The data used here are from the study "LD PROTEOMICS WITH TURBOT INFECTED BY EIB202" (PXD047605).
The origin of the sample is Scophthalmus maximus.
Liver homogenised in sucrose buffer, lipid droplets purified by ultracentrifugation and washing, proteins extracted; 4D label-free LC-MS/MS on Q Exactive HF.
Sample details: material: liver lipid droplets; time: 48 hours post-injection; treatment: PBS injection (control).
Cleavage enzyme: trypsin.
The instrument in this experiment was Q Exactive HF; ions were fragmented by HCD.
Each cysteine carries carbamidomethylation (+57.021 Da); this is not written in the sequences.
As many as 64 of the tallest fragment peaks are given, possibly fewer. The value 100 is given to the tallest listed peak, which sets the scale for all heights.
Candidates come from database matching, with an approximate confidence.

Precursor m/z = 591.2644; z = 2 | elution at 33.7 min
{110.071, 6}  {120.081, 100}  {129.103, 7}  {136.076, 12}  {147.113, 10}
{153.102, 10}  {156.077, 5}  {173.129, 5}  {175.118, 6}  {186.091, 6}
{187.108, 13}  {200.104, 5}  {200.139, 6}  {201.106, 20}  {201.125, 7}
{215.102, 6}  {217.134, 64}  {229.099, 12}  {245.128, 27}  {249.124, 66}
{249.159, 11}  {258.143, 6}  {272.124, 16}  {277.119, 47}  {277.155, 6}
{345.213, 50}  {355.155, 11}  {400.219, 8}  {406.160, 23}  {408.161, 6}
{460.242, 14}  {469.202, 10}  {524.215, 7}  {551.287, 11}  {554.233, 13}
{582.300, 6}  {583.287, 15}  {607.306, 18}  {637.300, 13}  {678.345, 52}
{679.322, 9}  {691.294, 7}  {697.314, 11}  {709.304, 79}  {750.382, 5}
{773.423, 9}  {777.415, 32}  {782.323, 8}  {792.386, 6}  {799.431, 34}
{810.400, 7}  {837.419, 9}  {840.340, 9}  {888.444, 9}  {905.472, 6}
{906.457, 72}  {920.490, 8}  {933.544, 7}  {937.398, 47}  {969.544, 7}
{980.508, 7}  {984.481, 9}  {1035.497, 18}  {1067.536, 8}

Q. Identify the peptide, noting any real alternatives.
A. PFPMPGFHDH
Confidence: 0.98

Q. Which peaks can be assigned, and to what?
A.
120.081: Imm-F
709.304: y6+
217.134: a2+
937.398: y8+
245.128: b2+
554.233: int. PGFHD
355.155: y6++
469.202: y8++
840.340: y7+
691.294: y6-H2O+
110.071: Imm-H
408.161: y3+
156.077: y1+

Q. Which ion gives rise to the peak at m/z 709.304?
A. m/z 709.304: y6+, the last 6 residues (PGFHDH), charge 1+.

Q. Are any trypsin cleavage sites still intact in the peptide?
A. No missed sites.

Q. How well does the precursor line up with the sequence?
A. Error +1.6 ppm vs. calculated m/z 591.2635.